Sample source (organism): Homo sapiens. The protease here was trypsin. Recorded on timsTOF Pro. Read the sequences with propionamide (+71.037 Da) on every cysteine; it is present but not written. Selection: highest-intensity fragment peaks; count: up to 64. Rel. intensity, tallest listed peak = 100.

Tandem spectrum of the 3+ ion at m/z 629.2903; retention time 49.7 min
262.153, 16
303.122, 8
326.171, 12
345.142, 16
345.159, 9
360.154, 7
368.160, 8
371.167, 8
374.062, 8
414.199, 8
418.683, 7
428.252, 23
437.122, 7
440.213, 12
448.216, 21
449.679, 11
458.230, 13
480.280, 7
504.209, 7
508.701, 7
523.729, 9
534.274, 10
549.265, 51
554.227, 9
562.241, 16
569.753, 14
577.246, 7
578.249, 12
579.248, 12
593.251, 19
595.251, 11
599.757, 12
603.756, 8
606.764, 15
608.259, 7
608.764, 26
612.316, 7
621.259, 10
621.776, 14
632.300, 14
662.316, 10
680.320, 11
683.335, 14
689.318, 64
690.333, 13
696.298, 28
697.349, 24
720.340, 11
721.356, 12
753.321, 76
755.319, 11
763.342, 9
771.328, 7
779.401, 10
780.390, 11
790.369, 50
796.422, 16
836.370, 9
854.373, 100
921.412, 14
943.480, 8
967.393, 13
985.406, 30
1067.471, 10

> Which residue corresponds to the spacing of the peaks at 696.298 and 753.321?
The peaks are 57.023 apart, matching glycine (G) with residue mass 57.021.

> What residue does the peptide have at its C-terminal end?
Arginine, symbol R.

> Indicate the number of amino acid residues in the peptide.
The peptide has 17 residues.

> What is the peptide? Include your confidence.
ITENIGCVMTGM[+15.9949]TADSR 0.99

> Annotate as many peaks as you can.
{"262.153": "y2", "326.171": "b3-18", "345.142": "internal TEN", "345.159": "internal IGC", "360.154": "y3-17", "368.160": "y7-18^2", "414.199": "internal ENIG", "418.683": "y8-18^2", "440.213": "b4-18", "448.216": "y4", "458.230": "b4", "549.265": "y5", "621.259": "y11-17^2", "632.300": "y6-64", "696.298": "y6", "753.321": "y7", "790.369": "y8-64", "836.370": "y15^2", "854.373": "y8", "921.412": "y9-64", "967.393": "y9-18", "985.406": "y9", "1067.471": "y10-17"}

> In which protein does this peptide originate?
Proteasome subunit alpha type-6 (PSMA6, P60900), residues 72 to 88.

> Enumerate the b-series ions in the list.
b4.

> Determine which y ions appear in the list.
y2, y4, y5, y6, y7, y8, y9 and y15.

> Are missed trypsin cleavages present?
Missed cleavages: none.